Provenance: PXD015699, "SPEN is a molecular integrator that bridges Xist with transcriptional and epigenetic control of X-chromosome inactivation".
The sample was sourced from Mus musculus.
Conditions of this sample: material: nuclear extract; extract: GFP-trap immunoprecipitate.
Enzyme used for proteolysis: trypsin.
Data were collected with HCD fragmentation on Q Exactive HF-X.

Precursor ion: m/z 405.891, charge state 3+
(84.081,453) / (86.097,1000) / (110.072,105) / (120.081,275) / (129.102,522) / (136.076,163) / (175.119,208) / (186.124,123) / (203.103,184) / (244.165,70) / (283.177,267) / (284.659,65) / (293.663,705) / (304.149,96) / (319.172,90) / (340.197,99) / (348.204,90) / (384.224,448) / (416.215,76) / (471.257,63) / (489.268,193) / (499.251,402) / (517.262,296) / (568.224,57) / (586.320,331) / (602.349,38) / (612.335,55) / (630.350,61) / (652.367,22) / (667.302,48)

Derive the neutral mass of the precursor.
Evaluating 3 × (m/z − 1.00728) gives 1214.651 Da.

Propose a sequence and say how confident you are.
KSEATIPGKTPS [confident, 99%]

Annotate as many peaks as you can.
84.081,Imm-K-NH3
86.097,Imm-L/I
186.124,GK internal
203.103,y2
283.177,PGK internal
284.659,y6-H2O++
293.663,y6++
304.149,y3
384.224,PGKT internal
416.215,b4
471.257,y5-H2O
489.268,y5
499.251,b5-H2O
517.262,b5
586.320,y6
602.349,a6
612.335,b6-H2O
630.350,b6